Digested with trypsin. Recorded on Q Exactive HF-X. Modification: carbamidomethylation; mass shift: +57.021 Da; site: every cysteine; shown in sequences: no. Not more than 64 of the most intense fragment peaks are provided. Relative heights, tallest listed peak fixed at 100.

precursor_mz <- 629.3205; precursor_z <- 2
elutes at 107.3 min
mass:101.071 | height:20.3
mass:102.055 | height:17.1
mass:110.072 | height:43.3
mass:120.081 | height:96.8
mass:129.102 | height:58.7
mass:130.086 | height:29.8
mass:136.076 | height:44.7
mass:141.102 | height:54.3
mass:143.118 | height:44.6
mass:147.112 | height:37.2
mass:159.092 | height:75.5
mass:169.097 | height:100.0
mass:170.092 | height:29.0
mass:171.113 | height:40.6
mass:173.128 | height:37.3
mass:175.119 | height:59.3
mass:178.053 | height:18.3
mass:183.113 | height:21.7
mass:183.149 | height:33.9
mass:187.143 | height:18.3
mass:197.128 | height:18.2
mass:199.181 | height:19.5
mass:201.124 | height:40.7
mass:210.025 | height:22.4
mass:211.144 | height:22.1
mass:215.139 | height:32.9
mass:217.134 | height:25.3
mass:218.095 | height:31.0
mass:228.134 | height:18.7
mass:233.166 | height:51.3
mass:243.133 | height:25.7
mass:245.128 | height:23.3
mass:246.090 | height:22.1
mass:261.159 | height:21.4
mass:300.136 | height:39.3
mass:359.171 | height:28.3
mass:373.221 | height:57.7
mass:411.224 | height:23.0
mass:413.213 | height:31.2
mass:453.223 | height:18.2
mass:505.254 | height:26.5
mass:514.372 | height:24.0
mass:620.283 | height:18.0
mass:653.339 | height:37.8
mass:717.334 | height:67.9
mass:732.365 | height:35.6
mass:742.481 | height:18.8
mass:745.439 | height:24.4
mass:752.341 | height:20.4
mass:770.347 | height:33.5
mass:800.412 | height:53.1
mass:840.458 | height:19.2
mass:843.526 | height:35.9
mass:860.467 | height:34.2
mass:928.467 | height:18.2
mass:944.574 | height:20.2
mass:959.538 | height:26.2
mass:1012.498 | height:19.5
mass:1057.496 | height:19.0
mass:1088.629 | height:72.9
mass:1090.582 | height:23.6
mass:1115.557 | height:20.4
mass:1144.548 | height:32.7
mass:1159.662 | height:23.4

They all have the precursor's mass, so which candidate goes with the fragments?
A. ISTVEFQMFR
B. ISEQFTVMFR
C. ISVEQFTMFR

Answer: B
The number of matched b and y ions is 5 for A, 8 for B and 5 for C.

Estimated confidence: 99%
Assigned peaks:
* 101.071 = imm(Q)
* 102.055 = imm(E)
* 120.081 = imm(F)
* 173.128 = a2
* 175.119 = y1
* 183.113 = b2-H2O
* 201.124 = b2
* 453.223 = y3
* 653.339 = y5
* 800.412 = y6
* 928.467 = y7
* 1057.496 = y8
* 1144.548 = y9
Apparently also in the isolation window: VAGSTTIDILLR, 2+, precursor 629.87. Ions: b2 171.113, b3 228.134, y4 514.372, y6 742.481, y7 843.526, y8 944.574, y10 1088.629, y11 1159.662